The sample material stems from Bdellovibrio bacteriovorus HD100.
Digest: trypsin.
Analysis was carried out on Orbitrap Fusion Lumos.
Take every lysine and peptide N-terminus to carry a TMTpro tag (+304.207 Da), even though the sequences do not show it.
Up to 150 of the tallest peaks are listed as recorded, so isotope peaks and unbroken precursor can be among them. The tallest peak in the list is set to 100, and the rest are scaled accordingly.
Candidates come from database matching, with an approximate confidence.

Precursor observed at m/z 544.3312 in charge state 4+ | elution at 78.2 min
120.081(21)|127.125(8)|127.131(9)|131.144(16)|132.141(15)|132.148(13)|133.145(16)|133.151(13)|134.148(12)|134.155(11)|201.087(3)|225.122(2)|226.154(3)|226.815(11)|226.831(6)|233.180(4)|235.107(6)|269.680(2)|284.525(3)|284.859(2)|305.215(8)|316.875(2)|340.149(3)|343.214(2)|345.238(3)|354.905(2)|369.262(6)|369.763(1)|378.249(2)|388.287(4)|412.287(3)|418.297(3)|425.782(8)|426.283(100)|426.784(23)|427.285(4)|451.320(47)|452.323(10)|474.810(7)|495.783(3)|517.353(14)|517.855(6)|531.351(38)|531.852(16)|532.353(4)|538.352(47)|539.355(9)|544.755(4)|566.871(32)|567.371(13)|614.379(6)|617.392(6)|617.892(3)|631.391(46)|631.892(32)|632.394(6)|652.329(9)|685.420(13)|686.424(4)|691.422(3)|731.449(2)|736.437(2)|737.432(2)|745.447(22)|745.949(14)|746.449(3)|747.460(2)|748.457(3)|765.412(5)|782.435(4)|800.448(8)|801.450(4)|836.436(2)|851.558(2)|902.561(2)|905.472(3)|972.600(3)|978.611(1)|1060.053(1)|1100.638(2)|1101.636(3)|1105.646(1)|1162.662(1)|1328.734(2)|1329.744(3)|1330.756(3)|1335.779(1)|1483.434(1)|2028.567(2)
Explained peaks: 451.320: y1 +K, 538.352: y2 +S, 269.680: y2++, 685.420: y3 +F, 343.214: y3++, 800.448: y4 +D, 369.262: b1++ +K, 851.558: b2 +N, 426.283: b2++, 474.810: b3++ +P, 531.351: b4++ +L, 566.871: b5++ +A, 631.391: b6++ +E, 745.447: b8++ +LD, 782.435: y4-H2O, 736.437: b8-H2O++, 201.087: AE internal, 235.107: FS internal, 120.081: imm. F, 305.215: whole tag, 127.125: tag reporter, 127.131: tag reporter, 131.144: tag reporter, 132.141: tag reporter, 132.148: tag reporter, 133.145: tag reporter, 133.151: tag reporter, 134.148: tag reporter, 134.155: tag reporter, 369.763: b1++ isotope, 426.784: b2++ isotope, 427.285: b2++ 2nd isotope, 452.323: y1 isotope, 531.852: b4++ isotope, 532.353: b4++ 2nd isotope, 539.355: y2 isotope, 567.371: b5++ isotope, 631.892: b6++ isotope, 632.394: b6++ 2nd isotope, 686.424: y3 isotope, 745.949: b8++ isotope, 746.449: b8++ 2nd isotope, 801.450: y4 isotope
Candidates, best first:
1. KNPLAELDFSK - 99%
Share of listed intensity explained: 81%; From protein: PLD phosphodiesterase domain-containing protein (Bd1257, Q6MNJ6); Location: 335-345; Protein's organism: Bdellovibrio bacteriovorus; Neutral mass: 2173.296 Da